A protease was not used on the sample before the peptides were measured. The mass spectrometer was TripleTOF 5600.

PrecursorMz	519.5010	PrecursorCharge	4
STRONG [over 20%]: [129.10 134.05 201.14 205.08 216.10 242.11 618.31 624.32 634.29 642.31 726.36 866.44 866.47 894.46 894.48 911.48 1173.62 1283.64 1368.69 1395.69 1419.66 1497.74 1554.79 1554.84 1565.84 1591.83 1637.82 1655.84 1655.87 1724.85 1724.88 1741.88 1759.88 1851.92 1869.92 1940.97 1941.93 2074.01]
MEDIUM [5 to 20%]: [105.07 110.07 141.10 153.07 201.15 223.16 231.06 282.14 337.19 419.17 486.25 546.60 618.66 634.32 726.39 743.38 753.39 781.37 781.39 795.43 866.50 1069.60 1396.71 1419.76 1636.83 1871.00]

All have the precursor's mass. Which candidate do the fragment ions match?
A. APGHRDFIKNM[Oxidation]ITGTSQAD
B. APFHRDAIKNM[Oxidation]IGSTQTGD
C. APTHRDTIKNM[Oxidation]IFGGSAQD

The peptide is APGHRDFIKNM[Oxidation]ITGTSQAD (A). Ion types: b and y; matched: 13 for A, 6 for B and 3 for C.

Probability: 99%
Peak labels: 134.05 y1; 141.10 a2; 205.08 y2; 624.32 b17+++; 634.32 b6; 642.31 b11++; 781.37 b7; 866.47 a8; 894.46 b8; 1283.64 b11; 1396.71 b12; 1497.74 b13; 1554.79 b14; 1591.83 b15-CH4SO; 1637.82 b15-H2O; 1655.84 b15; 1724.85 b16-H2O; 1941.93 b18